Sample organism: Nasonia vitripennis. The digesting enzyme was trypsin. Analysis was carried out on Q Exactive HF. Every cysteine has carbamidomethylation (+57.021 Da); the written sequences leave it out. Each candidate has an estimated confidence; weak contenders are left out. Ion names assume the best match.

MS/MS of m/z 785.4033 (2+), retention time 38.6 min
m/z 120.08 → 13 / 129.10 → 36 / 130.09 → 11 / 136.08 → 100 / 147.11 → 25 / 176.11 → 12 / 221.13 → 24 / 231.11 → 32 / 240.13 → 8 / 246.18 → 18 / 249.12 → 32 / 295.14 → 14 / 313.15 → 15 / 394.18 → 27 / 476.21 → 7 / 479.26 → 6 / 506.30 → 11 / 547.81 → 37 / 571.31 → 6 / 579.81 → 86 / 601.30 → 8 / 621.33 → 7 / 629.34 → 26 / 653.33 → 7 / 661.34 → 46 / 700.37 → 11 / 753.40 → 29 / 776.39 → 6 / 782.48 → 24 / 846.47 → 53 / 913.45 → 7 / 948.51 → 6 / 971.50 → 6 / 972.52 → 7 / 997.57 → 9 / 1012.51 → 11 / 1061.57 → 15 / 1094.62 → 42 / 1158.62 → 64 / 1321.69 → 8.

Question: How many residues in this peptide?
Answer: 13 amino acid residues.

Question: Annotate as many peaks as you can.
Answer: 147.11 = y1 +K, 246.18 = y2 +V, 506.30 = y4 +M(ox)I, 621.33 = y5 +D, 846.47 = y7 +PK, 1061.57 = y9 +SQ, 1158.62 = y10 +P, 579.81 = y10^2, 1321.69 = y11 +Y, 661.34 = y11^2, 249.12 = b2 +FT, 129.10 = y1-18, 130.09 = y1-17, 782.48 = y7-64, 479.26 = y8-17^2, 997.57 = y9-64, 1094.62 = y10-64, 547.81 = y10-64^2, 629.34 = y11-64^2, 231.11 = b2-18, 394.18 = b3-18, 221.13 = a2, 753.40 = p-64^2, 776.39 = p-18^2, 295.14 = PSQ-18 internal, 313.15 = PSQ internal, 476.21 = YPSQ internal, 601.30 = PKDM(ox)I internal, 653.33 = PSQPKD internal, 700.37 = PKDM(ox)IV internal, 120.08 = immonium F, 136.08 = immonium Y

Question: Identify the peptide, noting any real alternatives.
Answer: FTYPSQPKDM(ox)IVK (99%)

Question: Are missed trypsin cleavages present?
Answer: Cleavage was missed after K8, for a total of 1.

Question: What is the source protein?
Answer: Apolipophorins (100120378, A0A7M7G5E8), residues 2217 to 2229.

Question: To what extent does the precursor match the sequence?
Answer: The computed m/z is 785.4027; the error is therefore +0.8 ppm.

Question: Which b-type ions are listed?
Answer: b2.